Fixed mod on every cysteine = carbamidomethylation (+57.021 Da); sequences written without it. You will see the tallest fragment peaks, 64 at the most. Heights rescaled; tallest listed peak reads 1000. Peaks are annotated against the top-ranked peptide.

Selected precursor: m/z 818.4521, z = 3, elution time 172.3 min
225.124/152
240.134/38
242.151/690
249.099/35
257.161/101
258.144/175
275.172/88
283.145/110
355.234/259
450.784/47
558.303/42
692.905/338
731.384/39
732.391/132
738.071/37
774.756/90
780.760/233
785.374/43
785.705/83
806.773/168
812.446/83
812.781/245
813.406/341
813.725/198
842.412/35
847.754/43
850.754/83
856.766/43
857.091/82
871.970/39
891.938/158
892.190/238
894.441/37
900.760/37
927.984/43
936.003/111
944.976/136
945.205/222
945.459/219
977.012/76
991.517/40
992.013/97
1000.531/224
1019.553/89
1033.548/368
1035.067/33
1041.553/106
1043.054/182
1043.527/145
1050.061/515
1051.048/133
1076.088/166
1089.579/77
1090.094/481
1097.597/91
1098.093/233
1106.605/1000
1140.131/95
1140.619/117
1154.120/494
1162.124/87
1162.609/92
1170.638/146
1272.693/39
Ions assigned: 275.172 = y(2) +QK | 450.784 = y(8)^2 | 692.905 = y(12)^2 | 936.003 = y(16)^2 | 1000.531 = y(17)^2 +E | 1050.061 = y(18)^2 +V | 1106.605 = y(19)^2 +L | 738.071 = y(19)^3 | 1170.638 = y(20)^2 +Q | 780.760 = y(20)^3 | 242.151 = b(2) +IQ | 355.234 = b(3) +L | 1033.548 = b(18)^2 | 1090.094 = b(19)^2 +L | 1154.120 = b(20)^2 +Q | 257.161 = y(2)-H2O | 258.144 = y(2)-NH3 | 991.517 = y(17)-H2O^2 | 992.013 = y(17)-NH3^2 | 1041.553 = y(18)-NH3^2 | 1097.597 = y(19)-H2O^2 | 1098.093 = y(19)-NH3^2 | 1162.124 = y(20)-NH3^2 | 225.124 = b(2)-NH3 | 812.446 = parent-H2O^3 | 812.781 = parent-NH3^3
Likeliest peptide: IQLVEEELDRAQERLATALQK
Confidence in the match: 99%
Modifications: none; Formula: C105H181N31O36; Precursor error: +2.4 ppm; Backbone bonds with an ion: 10 of 20; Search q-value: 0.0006; Neutral mass: 2452.334 Da

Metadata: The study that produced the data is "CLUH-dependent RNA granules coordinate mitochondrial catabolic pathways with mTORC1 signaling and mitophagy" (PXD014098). The sample was obtained from Mus musculus. The sample: material: primary hepatocytes; genotype: liver-specific Cluh knockout. The digest was prepared with trypsin. MS2 spectra: HCD, acquired on Q Exactive.